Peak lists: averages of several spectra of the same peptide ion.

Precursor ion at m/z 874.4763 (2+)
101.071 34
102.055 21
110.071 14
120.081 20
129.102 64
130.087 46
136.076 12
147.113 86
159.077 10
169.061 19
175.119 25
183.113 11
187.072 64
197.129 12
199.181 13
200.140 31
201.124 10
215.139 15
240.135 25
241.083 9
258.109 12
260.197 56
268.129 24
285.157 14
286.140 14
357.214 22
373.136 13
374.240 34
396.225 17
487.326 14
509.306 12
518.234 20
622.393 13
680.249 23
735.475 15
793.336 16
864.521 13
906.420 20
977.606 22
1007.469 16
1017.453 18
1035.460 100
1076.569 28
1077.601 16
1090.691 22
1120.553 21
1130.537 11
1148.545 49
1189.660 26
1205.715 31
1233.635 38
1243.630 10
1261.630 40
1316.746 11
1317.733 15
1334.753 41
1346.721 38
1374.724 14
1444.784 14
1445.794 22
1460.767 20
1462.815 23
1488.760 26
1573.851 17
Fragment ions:
- 147.113: y1+
- 260.197: y2+
- 374.240: y3+
- 487.326: y4+
- 1205.715: y10+
- 1334.753: y11+
- 1462.815: y12+
- 187.072: b2+
- 286.140: b3+
- 680.249: b6+
- 793.336: b7+
- 906.420: b8+
- 1035.460: b9+
- 1148.545: b10+
- 1261.630: b11+
- 1374.724: b12+
- 1488.760: b13+
- 129.102: y1-H2O+
- 130.087: y1-NH3+
- 357.214: y3-NH3+
- 1316.746: y11-H2O+
- 1317.733: y11-NH3+
- 1445.794: y12-NH3+
- 169.061: b2-H2O+
- 268.129: b3-H2O+
- 1017.453: b9-H2O+
- 1130.537: b10-H2O+
- 1243.630: b11-H2O+
- 102.055: a1+
- 159.077: a2+
- 1007.469: a9+
- 1120.553: a10+
- 1233.635: a11+
- 1346.721: a12+
- 1460.767: a13+
- 258.109: int(QE)
- 285.157: int(GVQ)
- 101.071: Imm-Q
Best candidate: EGVQEDILEILLNLK plus a sodium ion in place of a proton (+21.982 Da), site not determined
Chance of being right: 0.99
Species: Escherichia coli

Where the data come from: Taxonomy: Escherichia coli. MS/MS fragmentation: HCD.